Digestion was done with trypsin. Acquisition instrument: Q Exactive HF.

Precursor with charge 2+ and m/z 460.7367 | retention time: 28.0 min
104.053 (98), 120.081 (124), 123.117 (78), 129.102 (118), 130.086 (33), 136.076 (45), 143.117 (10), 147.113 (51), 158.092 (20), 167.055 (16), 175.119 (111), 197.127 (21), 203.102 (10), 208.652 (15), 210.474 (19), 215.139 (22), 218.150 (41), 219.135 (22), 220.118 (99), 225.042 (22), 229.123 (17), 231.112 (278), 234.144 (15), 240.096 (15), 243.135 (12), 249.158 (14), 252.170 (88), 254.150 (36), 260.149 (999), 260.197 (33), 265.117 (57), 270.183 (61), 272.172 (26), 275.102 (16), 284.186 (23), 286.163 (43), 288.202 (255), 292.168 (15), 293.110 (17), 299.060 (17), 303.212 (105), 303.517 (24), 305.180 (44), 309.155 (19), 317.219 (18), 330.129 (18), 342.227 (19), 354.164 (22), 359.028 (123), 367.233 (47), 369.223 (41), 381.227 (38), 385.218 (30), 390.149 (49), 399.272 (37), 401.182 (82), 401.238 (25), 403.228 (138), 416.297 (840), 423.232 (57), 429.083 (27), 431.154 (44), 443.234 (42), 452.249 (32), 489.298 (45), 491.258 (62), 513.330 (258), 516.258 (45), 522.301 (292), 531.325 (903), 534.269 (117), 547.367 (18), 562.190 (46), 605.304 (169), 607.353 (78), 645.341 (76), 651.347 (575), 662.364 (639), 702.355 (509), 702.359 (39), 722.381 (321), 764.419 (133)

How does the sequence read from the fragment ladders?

Precursor m/z = 460.7367, charge = 2+, neutral mass = 919.459 Da.

We read the y series from the C-terminus, starting from water plus a proton (19.018):
y1 147.113: +128.095 = K
y2 303.212: +156.099 = R
y3 416.297: +113.085 = L/I
y4 531.325: +115.028 = D
y5 662.364: +131.039 = M
The whole peptide (MH+) lies 258.10 above the last y ion, matching tentatively E + E

That gives [258.10]MDLRK; these steps do not settle the rest. Any L could be I.

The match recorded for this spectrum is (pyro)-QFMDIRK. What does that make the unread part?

- (pyro)-QF: calculated 258.100, observed 258.10
Calculated mass 919.459 Da; observed 919.459 Da.

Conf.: almost certain
Annotated peaks:
  104.053 immonium M
  120.081 immonium F
  129.102 y1-H2O
  130.086 y1-NH3
  147.113 y1
  231.112 a2
  303.212 y2
  385.218 internal DIR
  390.149 b3
  399.272 y3-NH3
  416.297 y3
  516.258 internal MDIR
  531.325 y4
  645.341 y5-NH3
  662.364 y5